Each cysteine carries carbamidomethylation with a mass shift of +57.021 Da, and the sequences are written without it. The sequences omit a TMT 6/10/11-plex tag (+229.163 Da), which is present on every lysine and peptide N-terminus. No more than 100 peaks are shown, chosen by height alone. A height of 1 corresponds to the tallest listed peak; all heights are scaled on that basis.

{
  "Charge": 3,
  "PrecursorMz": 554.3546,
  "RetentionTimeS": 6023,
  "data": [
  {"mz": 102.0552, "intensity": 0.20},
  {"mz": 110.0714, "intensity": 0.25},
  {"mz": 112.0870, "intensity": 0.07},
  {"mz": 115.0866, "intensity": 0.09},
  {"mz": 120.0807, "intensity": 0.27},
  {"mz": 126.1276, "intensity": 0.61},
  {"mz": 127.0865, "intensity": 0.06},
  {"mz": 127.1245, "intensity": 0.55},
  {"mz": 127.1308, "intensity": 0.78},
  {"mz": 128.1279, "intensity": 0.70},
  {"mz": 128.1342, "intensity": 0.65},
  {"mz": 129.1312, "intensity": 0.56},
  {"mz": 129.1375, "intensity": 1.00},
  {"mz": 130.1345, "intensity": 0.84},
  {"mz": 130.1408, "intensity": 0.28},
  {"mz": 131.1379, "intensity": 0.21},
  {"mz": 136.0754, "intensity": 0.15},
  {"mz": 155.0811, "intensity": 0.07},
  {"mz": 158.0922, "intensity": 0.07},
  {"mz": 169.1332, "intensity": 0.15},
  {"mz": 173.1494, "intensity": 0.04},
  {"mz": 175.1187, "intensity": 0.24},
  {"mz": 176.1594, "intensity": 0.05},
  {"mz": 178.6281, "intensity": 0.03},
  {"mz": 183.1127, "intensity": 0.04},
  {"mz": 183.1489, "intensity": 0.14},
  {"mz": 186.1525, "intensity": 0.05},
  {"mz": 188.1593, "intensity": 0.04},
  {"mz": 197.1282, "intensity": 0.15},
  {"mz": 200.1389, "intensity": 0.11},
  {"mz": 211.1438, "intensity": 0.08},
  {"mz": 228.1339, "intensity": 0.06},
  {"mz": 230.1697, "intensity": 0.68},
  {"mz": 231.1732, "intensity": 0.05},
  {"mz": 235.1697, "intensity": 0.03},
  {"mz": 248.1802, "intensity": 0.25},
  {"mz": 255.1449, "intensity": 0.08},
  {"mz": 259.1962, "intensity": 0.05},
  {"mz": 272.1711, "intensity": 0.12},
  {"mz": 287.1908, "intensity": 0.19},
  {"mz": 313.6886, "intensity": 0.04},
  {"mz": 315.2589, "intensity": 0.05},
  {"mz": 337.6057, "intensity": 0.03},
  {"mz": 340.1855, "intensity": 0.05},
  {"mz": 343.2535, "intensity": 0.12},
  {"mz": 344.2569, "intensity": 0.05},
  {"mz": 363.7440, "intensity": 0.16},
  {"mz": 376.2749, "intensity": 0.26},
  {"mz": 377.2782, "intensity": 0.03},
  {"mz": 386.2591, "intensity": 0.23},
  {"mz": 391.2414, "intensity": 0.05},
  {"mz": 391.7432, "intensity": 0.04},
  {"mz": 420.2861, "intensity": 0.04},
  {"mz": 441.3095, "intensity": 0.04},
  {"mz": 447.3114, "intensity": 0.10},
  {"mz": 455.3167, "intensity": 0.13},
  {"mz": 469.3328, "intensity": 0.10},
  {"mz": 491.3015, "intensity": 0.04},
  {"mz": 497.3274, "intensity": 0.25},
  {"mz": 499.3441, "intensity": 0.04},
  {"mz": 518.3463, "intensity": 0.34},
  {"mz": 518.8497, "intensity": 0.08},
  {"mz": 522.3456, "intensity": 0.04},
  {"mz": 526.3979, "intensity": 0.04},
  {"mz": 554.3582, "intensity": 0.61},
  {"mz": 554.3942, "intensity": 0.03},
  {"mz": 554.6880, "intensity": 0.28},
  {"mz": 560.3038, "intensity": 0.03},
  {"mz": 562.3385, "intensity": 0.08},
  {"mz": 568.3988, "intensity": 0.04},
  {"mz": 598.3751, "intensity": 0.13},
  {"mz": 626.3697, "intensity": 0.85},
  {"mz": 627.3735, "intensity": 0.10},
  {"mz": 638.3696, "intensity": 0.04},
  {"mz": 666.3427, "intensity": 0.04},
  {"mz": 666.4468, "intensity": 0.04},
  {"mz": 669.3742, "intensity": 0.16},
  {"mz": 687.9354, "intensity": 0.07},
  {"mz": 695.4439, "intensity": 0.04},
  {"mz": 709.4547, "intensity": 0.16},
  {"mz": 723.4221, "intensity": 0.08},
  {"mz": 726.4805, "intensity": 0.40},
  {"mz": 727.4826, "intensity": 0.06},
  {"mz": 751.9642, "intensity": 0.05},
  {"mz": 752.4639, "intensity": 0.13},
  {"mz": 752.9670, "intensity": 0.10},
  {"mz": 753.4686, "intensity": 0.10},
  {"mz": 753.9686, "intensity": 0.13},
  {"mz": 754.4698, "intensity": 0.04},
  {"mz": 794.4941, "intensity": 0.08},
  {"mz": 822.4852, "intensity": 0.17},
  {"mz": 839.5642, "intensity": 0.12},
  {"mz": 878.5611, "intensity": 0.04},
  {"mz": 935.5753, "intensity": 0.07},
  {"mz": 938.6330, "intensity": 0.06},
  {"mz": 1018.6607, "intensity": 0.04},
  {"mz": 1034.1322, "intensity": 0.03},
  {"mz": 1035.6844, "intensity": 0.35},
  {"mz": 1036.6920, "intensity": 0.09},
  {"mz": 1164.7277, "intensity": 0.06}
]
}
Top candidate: GPLEPVLPKPR
P(correct): 0.99
Modifications: only the fixed ones; Elemental formula: C72[13C]8H135N17[15N]2O18; Precursor mass error: -1.3 ppm; Backbone bonds with an ion: 8 of 10; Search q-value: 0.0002; Protein: RanBP-type and C3HC4-type zinc finger-containing protein 1 (Rbck1, Q9WUB0); Location: 166-176
Assignments: 102.0552 Imm-E, 112.0870 Imm-R-NH3, 126.1276 tag reporter, 127.1245 tag reporter, 127.1308 tag reporter, 128.1279 tag reporter, 128.1342 tag reporter, 129.1312 tag reporter, 129.1375 tag reporter, 130.1345 tag reporter, 130.1408 tag reporter, 131.1379 tag reporter, 158.0922 y1-NH3, 169.1332 int(PV-CO), 175.1187 y1, 183.1489 int(PL-CO), 197.1282 int(PV), 211.1438 int(PL), 230.1697 whole tag, 231.1732 whole tag isotope, 255.1449 y2-NH3, 259.1962 a1, 272.1711 y2, 287.1908 b1, 340.1855 int(PLE), 363.7440 y4++, 420.2861 y5++, 455.3167 int(PK), 469.3328 a3, 497.3274 b3, 518.3463 y7++, 518.8497 y7++ isotope, 554.3582 precursor+++, 554.6880 precursor+++ isotope, 568.3988 int(LPK), 598.3751 a4, 626.3697 b4, 627.3735 b4 isotope, 687.9354 y10++, 695.4439 b9++, 709.4547 y4-NH3, 723.4221 b5, 726.4805 y4, 727.4826 y4 isotope, 794.4941 a6, 822.4852 b6, 839.5642 y5, 935.5753 b7, 938.6330 y6, 1018.6607 y7-NH3, 1035.6844 y7, 1036.6920 y7 isotope, 1164.7277 y8

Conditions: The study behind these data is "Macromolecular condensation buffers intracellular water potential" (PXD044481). Organism of origin: Mus musculus. Experimental condition: material: primary lung fibroblasts; tmt channels: control, hypoosmotic, hyperosmotic, low temperature, high temperature (duplicates) mixed in one run. Enzymatic digestion was performed using trypsin. Measured on Q Exactive (HCD).